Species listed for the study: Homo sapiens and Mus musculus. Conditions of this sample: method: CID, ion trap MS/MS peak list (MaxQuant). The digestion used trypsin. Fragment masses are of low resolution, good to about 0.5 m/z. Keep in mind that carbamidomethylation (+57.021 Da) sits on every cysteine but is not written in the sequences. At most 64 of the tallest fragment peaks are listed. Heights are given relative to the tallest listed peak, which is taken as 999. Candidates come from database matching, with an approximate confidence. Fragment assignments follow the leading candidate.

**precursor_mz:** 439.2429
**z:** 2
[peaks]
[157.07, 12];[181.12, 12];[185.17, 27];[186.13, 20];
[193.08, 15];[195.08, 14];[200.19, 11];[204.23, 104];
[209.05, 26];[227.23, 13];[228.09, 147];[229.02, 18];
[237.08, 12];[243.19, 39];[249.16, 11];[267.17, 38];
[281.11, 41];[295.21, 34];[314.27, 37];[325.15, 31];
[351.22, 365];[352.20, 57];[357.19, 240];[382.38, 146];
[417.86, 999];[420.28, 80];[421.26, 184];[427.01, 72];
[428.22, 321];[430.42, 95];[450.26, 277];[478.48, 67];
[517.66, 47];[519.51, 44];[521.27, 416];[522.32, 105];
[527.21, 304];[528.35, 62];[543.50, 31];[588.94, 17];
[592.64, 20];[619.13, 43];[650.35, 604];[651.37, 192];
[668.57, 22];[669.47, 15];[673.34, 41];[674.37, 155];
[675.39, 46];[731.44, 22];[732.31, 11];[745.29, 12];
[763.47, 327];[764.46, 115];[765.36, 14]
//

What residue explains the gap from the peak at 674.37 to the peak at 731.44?
Peak-to-peak difference 57.07; matches glycine (G), residue mass 57.02.

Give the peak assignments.
y2 = 204.23; b2 = 228.09; y3 = 351.22; y3 isotope = 352.20; b3 = 357.19; y7 2+ = 382.38; b4 = 428.22; parent-H2O 2+ = 430.42; y4 = 450.26; y5 = 521.27; y5 isotope = 522.32; b5 = 527.21; b5 isotope = 528.35; y6 = 650.35; y6 isotope = 651.37; b6 = 674.37; b6 isotope = 675.39; b7 = 731.44; b7 isotope = 732.31; y7 = 763.47; y7 isotope = 764.46

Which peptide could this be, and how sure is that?
[Carbamyl]-ALEAVFGK (0.90)

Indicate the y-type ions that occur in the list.
y2, y3, y4, y5, y6 and y7.

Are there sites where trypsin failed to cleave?
The peptide contains none.

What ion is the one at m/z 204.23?
Peak at m/z 204.23, assigned y2: the last 2 residues (GK), charge 1+.

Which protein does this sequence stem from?
RNA-binding motif protein, X chromosome (RBMX, P38159, Homo sapiens), residues 23 to 30; it is shared, with other genes numbering 3.